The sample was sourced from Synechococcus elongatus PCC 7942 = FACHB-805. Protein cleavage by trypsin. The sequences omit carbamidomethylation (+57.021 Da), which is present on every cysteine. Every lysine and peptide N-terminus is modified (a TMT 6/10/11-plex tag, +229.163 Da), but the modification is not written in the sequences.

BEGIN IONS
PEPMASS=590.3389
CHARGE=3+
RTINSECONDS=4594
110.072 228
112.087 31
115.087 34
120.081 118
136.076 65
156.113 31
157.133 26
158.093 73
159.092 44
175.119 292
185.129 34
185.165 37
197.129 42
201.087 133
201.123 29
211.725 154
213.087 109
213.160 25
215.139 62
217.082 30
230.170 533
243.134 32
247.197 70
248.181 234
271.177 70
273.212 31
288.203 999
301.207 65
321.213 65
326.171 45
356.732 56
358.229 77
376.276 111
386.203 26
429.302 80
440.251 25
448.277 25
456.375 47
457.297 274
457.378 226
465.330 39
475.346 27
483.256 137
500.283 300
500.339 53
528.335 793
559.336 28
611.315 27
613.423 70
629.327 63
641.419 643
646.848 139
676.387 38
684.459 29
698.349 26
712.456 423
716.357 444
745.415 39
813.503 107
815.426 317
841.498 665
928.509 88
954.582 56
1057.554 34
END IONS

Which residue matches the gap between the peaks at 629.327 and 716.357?
Between the peaks lies a gap of 87.030, matching serine (S), for which the residue mass is 87.032.

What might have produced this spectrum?
AGVALAEIVSEPDLR
Match probability: 0.99
Other candidates: none found

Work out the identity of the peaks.
immonium R-NH3 = 112.087, internal-AL-CO = 157.133, y1-NH3 = 158.093, y1 = 175.119, internal-AL = 185.129, internal-IV-CO = 185.165, internal-AE = 201.087, internal-PD = 213.087, internal-IV = 213.160, internal-EI-CO = 215.139, internal-SE = 217.082, whole tag = 230.170, internal-EI = 243.134, y2-NH3 = 271.177, a1 = 273.212, y2 = 288.203, b1 = 301.207, internal-PDL = 326.171, b2 = 358.229, y3-NH3 = 386.203, a3 = 429.302, b3 = 457.297, y4-NH3 = 483.256, y4 = 500.283, a4 = 500.339, b4 = 528.335, y5-H2O = 611.315, a5 = 613.423, y5 = 629.327, b5 = 641.419, a6 = 684.459, y6-H2O = 698.349, b6 = 712.456, y6 = 716.357, a7 = 813.503, y7 = 815.426, b7 = 841.498, y8 = 928.509, b8 = 954.582, y9 = 1057.554

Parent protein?
Aspartyl/glutamyl-tRNA(Asn/Gln) amidotransferase subunit B (gatB, Q31S19), residues 164 to 178 (shared; other genes: 1).

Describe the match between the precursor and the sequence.
Using the theoretical m/z of 590.3384, one obtains an error of +0.9 ppm.